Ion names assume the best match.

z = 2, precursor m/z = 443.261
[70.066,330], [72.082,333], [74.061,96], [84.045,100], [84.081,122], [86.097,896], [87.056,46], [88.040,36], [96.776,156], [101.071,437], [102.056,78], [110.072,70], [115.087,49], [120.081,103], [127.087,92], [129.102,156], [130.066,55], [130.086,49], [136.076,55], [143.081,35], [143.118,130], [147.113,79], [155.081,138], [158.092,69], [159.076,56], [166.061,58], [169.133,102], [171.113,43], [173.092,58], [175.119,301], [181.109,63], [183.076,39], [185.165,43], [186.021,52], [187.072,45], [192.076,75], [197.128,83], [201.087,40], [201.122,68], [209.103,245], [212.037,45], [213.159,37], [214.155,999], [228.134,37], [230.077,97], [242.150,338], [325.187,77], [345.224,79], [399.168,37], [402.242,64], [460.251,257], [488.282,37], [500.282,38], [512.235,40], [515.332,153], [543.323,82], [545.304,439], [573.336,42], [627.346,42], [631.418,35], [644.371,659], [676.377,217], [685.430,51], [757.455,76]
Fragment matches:
72.082  imm. V
84.045  imm. E-H2O
86.097  imm. L/I
101.071  a1
102.056  imm. E
158.092  y1-NH3
175.119  y1
185.165  internal-LV-CO
213.159  internal-LV
214.155  a2
228.134  internal-VGA
242.150  b2
488.282  y4
545.304  y5
627.346  y6-NH3
644.371  y6
757.455  y7
Matches:
1. [Carbamidomethyl]-ALVGALER [medium, 80%]
2. GALVEAGIR [very low, 5%]
3. anything else [very low, 15%]
The fragments do not clearly separate these candidates.
Observed mass: 884.507 Da

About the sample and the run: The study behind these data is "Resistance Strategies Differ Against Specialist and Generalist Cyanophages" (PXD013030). Experimental condition: organism: Synechococcus; treatment: cyanophage infection. Protease: trypsin. The mass spectrometer used was Q Exactive, with HCD as the fragmentation method.